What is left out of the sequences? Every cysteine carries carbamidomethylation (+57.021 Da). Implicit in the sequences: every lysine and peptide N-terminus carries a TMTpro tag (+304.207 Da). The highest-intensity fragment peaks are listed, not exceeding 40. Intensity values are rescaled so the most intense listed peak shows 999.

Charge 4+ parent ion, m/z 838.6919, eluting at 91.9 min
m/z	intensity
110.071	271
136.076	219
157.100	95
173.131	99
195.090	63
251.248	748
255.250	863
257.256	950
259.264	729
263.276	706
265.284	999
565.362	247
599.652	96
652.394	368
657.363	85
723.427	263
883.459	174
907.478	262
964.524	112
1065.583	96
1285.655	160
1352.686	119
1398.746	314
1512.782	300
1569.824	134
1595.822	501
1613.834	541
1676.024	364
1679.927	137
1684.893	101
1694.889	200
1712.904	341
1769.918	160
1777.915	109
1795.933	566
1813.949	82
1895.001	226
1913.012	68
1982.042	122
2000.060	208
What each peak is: H immonium at 110.07, Y immonium at 136.08, y3 at 565.36, y4 at 652.39, b3 at 657.36, y5 at 723.43, y6 at 883.46, b14++ at 907.48, b6 at 964.52, b7 at 1065.58, b9 at 1285.66, y11 at 1352.69, b10 at 1398.75, b11 at 1512.78, b12-H2O at 1595.82, b12 at 1613.83, b13-H2O at 1694.89, b13 at 1712.90, b14-H2O at 1795.93, b14 at 1813.95, b15-H2O at 1895.00, b15 at 1913.01, b16-H2O at 1982.04, b16 at 2000.06
Candidate: TNHIGHTGYLNTVTVSPDGSLCASGGK [firm, 99%]
Elemental formula: C131[13C]14H233N37[15N]4O47S
Theoretical neutral mass: 3350.7174 Da
Precursor error: +6.3 ppm
Explained intensity: 48%
Backbone bonds with an ion: 15 of 26

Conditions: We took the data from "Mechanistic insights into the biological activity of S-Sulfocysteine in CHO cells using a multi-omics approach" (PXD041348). Organism of origin: Cricetulus griseus. Experimental condition: run type: fraction series; strain: CHO-K1 GS; material: cells; extract: tryptic peptides, high pH reversed-phase fraction; fraction: fraction 4. Peptides were produced with trypsin as the protease. MS used: timsTOF Pro.